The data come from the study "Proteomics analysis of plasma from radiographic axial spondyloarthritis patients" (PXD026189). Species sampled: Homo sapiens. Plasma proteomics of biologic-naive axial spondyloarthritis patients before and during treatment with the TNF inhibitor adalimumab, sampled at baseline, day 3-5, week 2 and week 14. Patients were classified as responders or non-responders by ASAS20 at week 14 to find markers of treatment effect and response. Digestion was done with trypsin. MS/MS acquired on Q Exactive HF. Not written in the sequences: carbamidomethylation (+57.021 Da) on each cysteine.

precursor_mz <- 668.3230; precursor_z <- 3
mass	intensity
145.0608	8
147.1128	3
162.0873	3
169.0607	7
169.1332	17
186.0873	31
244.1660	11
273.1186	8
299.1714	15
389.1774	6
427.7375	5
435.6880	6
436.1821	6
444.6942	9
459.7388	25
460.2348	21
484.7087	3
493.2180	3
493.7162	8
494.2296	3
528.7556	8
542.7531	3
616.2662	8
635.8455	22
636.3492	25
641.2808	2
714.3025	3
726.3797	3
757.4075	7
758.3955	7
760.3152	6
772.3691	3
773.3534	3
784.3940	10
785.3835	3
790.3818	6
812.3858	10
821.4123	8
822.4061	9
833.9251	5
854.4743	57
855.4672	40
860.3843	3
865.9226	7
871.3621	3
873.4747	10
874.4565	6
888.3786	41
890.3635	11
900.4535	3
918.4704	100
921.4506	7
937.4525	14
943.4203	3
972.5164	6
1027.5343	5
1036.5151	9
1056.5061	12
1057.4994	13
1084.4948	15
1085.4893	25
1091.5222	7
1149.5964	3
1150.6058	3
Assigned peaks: nothing assigned
ID: unidentified
Measured neutral mass: 2001.947 Da